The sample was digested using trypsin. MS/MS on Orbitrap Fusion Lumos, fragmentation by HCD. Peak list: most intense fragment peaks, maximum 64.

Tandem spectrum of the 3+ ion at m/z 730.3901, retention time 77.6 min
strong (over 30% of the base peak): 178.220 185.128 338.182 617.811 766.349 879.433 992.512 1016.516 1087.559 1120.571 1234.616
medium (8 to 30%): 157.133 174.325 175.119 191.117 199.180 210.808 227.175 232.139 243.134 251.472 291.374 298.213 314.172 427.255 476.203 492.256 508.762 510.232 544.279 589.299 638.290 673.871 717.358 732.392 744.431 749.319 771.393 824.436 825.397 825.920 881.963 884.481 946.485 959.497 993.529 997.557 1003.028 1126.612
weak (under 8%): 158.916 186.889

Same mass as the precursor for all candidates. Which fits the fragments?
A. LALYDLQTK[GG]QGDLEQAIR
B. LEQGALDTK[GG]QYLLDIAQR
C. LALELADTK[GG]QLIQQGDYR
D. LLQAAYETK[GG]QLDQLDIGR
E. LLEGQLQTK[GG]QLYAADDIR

LALELADTK[GG]QLIQQGDYR, choice C.

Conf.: 99%
Matched peaks:
- 157.133: a2
- 175.119: y1
- 185.128: b2
- 199.180: int. LI-CO
- 227.175: int. LI
- 243.134: int. LE
- 298.213: b3
- 314.172: int. ALE
- 338.182: y2
- 427.255: b4
- 510.232: y4
- 638.290: y5
- 732.392: y11++
- 749.319: y6-NH3
- 766.349: y6
- 879.433: y7
- 881.963: y14++
- 946.485: y15++
- 992.512: y8
- 1003.028: y16++
- 1120.571: y9